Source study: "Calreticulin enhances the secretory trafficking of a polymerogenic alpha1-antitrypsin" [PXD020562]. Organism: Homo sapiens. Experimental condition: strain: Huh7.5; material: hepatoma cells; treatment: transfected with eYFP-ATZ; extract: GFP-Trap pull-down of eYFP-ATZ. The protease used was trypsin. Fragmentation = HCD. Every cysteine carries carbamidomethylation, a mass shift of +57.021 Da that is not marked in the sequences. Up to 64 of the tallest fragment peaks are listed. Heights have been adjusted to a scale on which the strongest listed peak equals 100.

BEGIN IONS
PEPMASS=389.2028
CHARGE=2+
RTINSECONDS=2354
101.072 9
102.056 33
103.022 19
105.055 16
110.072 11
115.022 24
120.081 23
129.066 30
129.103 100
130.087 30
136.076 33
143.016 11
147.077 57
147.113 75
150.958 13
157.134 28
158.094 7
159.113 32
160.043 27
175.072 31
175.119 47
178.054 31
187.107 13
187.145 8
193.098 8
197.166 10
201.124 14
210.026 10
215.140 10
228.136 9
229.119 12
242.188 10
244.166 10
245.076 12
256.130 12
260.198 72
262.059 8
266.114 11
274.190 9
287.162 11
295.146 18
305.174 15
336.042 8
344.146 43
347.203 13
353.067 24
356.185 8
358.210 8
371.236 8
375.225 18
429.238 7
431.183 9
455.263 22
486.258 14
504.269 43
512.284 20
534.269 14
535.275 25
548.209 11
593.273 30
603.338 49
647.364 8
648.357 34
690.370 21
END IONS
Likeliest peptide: SSLDLDK
Confidence: 75%
Alternatives: SSLDDLK (5%)
These differ by one swap of neighbours.
Peak labels for the leading candidate:
m/z 129.103: y1-H2O
m/z 130.087: y1-NH3
m/z 147.077: a2
m/z 147.113: y1
m/z 175.072: b2
m/z 344.146: internal-DLD
m/z 375.225: y3
m/z 429.238: internal-SLDL
m/z 603.338: y5
m/z 690.370: y6